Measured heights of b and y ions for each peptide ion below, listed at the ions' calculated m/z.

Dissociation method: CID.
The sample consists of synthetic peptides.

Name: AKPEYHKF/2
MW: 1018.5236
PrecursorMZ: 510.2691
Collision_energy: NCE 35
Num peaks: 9
200.139 22 b2
294.181 4 y2
410.703 25 y6++
427.730 19 b7++
431.240 4 y3
474.751 2 y7++
594.303 3 y4
726.357 5 b6
820.399 100 y6

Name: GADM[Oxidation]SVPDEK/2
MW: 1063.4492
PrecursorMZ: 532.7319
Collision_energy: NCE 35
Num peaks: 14
244.093 2 b3
276.155 8 y2
391.128 9 b4
411.189 2 y7++
468.703 20 y8++
478.160 4 b5
488.235 100 y4
577.229 44 b6
587.304 7 y5
674.281 13 b7
789.308 4 b8
821.371 3 y7
918.351 3 b9
936.398 2 y8

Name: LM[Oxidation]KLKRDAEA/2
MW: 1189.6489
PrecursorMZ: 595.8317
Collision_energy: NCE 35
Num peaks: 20
261.127 5 b2
290.135 4 y3
315.704 2 b5++
389.222 5 b3
393.755 2 b6++
401.725 2 y7++
451.268 20 b7++
465.772 43 y8++
486.787 28 b8++
502.306 14 b4
539.290 22 y9++
551.308 100 b9++
561.263 26 y5
630.401 4 b5
689.358 35 y6
786.502 6 b6
802.442 38 y7
901.529 10 b7
930.537 39 y8
972.566 5 b8

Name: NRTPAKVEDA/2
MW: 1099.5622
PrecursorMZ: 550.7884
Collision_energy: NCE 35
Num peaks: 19
205.082 4 y2
271.151 9 b2
334.124 7 y3
334.696 2 b6++
372.199 12 b3
384.230 26 b7++
415.716 1 y8++
433.193 8 y4
448.751 37 b8++
469.252 2 b4
493.767 4 y9++
506.265 100 b9++
540.289 24 b5
561.288 5 y5
668.384 43 b6
729.378 7 y7
767.452 37 b7
830.425 7 y8
896.495 2 b8

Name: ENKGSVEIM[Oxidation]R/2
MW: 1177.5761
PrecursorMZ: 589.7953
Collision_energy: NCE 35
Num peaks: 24
175.119 14 y1
244.093 68 b2
258.624 11 b5++
308.158 7 b6++
322.154 17 y2
332.178 5 y5++
372.188 34 b3
404.205 1 y7++
429.209 11 b4
435.238 28 y3
468.253 100 y8++
502.740 3 b9++
516.241 21 b5
525.274 24 y9++
564.281 54 y4
615.310 11 b6
663.349 18 y5
744.352 11 b7
750.381 15 y6
807.403 73 y7
857.436 6 b8
935.498 29 y8
1004.472 7 b9
1049.541 28 y9

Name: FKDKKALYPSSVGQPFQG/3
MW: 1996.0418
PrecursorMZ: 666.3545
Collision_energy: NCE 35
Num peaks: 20
204.098 3 y2
391.198 1 b3
416.258 3 b7++
448.219 14 y4
497.790 10 b8++
546.316 3 b9++
576.278 3 y5
589.832 11 b10++
633.299 7 y6
647.388 1 b5
682.882 6 b12++
711.393 4 b13++
775.422 71 b14++
803.933 1 y15++
819.400 1 y8
823.949 6 b15++
831.509 1 b7
861.446 3 y16++
897.483 100 b16++
1003.484 3 y10

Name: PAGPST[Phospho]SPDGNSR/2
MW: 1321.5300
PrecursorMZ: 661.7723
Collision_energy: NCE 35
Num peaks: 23
226.119 2 b3
262.151 1 y2
323.171 4 b4
366.667 2 y7++
376.194 1 y3
410.203 2 b5
433.215 27 y4
500.690 1 y9++
548.242 3 y5
549.217 8 y10++
577.727 23 y11++
591.217 2 b6
613.246 100 y12++
645.295 22 y6
732.327 18 y7
775.302 2 b8
890.329 8 b9
913.341 1 y8
947.351 1 b10
1000.373 2 y9
1097.426 2 y10
1154.447 7 y11
1225.484 1 y12

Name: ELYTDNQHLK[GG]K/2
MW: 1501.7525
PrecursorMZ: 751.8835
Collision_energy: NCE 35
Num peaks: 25
243.134 5 b2
389.251 32 y2
406.197 4 b3
441.251 12 y6++
498.765 7 y7++
501.220 1 b8++
502.335 26 y3
507.245 4 b4
549.289 38 y8++
557.762 3 b9++
622.272 24 b5
630.820 100 y9++
639.394 30 y4
678.831 22 b10++
687.362 26 y10++
736.315 2 b6
767.452 4 y5
864.373 8 b7
881.495 40 y6
996.522 26 y7
1001.432 11 b8
1097.570 46 y8
1114.516 23 b9
1260.633 10 y9
1356.654 14 b10